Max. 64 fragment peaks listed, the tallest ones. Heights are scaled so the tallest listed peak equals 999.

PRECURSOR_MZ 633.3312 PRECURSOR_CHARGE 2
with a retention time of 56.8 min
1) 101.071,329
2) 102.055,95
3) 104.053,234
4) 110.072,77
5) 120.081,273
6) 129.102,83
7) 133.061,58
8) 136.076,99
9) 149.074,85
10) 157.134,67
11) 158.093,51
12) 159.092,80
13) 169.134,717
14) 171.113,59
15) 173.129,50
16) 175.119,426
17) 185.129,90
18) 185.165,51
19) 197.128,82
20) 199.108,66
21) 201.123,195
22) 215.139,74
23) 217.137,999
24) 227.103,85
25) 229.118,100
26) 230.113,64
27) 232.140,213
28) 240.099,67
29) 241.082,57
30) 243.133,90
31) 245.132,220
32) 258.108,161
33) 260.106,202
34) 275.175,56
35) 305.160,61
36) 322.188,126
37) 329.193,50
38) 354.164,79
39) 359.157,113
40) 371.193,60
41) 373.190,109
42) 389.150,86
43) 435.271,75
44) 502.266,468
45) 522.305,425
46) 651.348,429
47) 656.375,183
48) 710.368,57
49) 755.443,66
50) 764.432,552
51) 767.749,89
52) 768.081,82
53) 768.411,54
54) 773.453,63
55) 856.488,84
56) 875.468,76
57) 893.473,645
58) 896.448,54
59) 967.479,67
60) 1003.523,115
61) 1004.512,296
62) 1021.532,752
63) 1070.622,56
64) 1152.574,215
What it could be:
1. IMQELESLFR (confidence 0.99)
Modified residues: none
Chemical formula: C56H92N14O17S
Precursor error: -0.6 ppm
Matched intensity: 71%
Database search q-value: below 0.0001
Protein match: Pyruvate dehydrogenase E1 component (aceE, Q0RFQ0)
Protein positions: 294-303
Observed mass: 1264.648 Da
Fragment ions: 175.119 [y1] | 322.188 [y2] | 435.271 [y3] | 522.305 [y4] | 651.348 [y5] | 764.432 [y6] | 893.473 [y7] | 1021.532 [y8] | 1152.574 [y9] | 245.132 [b2] | 373.190 [b3] | 158.093 [y1-NH3] | 305.160 [y2-NH3] | 875.468 [y7-H2O] | 1003.523 [y8-H2O] | 1004.512 [y8-NH3] | 502.266 [y8-H2O²⁺] | 217.137 [a2] | 173.129 [SL-CO internal] | 201.123 [SL internal] | 215.139 [EL-CO internal] | 230.113 [QE-CO internal] | 240.099 [QE-H2O internal] | 243.133 [EL internal] | 258.108 [QE internal] | 260.106 [MQ internal] | 371.193 [QEL internal] | 389.150 [MQE internal] | 101.071 [Q immonium] | 102.055 [E immonium] | 104.053 [M immonium] | 120.081 [F immonium]

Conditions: The biological source of the sample is Frankia alni ACN14a. Recorded for this sample: strain: ACN14a. Digested with trypsin. The instrument was Q Exactive.